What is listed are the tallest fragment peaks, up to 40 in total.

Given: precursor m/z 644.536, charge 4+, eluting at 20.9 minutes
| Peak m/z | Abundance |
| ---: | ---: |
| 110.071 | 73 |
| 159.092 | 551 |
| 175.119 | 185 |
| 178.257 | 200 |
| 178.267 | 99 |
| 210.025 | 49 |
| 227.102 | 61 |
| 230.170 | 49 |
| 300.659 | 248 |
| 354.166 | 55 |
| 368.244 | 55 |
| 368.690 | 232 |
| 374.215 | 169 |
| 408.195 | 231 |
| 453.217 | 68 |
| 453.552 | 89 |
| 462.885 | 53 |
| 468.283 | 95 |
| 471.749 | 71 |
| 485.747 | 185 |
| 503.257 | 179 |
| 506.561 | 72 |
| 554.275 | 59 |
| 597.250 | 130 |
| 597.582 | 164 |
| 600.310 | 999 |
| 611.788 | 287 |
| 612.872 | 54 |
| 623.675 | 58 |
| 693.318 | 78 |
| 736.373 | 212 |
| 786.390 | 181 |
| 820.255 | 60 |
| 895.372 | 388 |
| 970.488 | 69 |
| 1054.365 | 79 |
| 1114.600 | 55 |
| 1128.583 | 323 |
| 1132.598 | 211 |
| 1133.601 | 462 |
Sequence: (tmtpro)-C(cam)RDPHHDYC(cam)EDWPEAQR (prob. 99%)
Molecular formula: C102[13C]7H156N32[15N]2O35S2 | Theoretical neutral mass: 2574.1089 Da | Matched intensity: 67% | Bonds covered: 10 of 16 | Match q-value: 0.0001 | Precursor neutral mass: 2574.115 Da
Assignments:
ion	m/z
y1	175.119
y3	374.215
y4	503.257
y5	600.310
y5++	300.659
y6	786.390
b3	736.373
b3++	368.690
b5	970.488
b5++	485.747
b6++	554.275
b7++	611.788
b7+++	408.195
b8++	693.318
b11++	895.372
b11+++	597.250
int. PE	227.102
imm. H	110.071
imm. W	159.092
b11+++ 13C	597.582

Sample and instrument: Material from Mus musculus was analysed. Sample conditions: material: heart. Enzyme: trypsin. The measurements used Orbitrap Fusion Lumos as the mass spectrometer and HCD for fragmentation.